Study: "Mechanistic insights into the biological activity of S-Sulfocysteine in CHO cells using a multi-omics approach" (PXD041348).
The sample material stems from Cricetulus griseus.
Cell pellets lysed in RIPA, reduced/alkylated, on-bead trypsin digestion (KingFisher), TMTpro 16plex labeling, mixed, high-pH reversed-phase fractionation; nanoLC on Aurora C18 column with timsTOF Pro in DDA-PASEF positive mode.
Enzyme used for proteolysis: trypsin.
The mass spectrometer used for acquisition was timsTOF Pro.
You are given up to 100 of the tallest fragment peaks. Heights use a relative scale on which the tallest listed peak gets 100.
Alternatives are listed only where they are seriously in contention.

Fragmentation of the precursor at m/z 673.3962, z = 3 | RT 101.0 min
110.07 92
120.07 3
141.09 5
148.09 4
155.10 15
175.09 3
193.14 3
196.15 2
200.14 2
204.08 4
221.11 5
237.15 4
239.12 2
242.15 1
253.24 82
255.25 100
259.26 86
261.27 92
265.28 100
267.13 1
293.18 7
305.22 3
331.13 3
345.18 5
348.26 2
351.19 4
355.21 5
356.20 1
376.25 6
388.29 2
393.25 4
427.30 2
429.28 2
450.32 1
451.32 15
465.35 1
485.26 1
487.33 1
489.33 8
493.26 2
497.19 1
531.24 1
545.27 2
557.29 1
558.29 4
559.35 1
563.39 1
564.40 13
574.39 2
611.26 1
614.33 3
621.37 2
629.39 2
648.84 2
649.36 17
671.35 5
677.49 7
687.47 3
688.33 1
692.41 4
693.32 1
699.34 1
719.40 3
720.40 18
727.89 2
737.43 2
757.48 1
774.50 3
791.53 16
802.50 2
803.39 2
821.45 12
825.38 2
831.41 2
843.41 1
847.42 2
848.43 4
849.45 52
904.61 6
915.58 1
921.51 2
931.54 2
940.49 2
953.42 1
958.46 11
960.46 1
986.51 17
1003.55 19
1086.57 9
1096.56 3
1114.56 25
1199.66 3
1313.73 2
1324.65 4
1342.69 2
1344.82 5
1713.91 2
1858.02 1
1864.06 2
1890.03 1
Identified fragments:
| m/z | ion |
|---|---|
| 451.32 | y1 +K[TMTpro] |
| 564.40 | y2 +I |
| 677.49 | y3 +L |
| 791.53 | y4 +N |
| 904.61 | y5 +I |
| 376.25 | b1 +[TMTpro]-A |
| 489.33 | b2 +L |
| 649.36 | b3 +C[Carbamidomethyl] |
| 720.40 | b4 +A |
| 849.45 | b5 +E |
| 986.51 | b6 +H |
| 1114.56 | b7 +Q |
| 614.33 | b8²⁺ +I |
| 671.35 | b9²⁺ +N |
| 727.89 | b10²⁺ +L |
| 774.50 | y4-NH3 |
| 1096.56 | b7-H2O |
| 1324.65 | b9-NH3 |
| 348.26 | a1 |
| 621.37 | a3 |
| 692.41 | a4 |
| 821.45 | a5 |
| 1086.57 | a7 |
| 110.07 | imm H |
Proposed peptide: [TMTpro]-ALC[Carbamidomethyl]AEHQINLIK[TMTpro]
Confidence: almost certain, 99%
Chemical formula: C77[13C]14H154N20[15N]4O24S
Explained intensity: 34%
Bond coverage: 11 of 11
Measured neutral mass: 2017.167 Da
Cleavage: one end was not made by the enzyme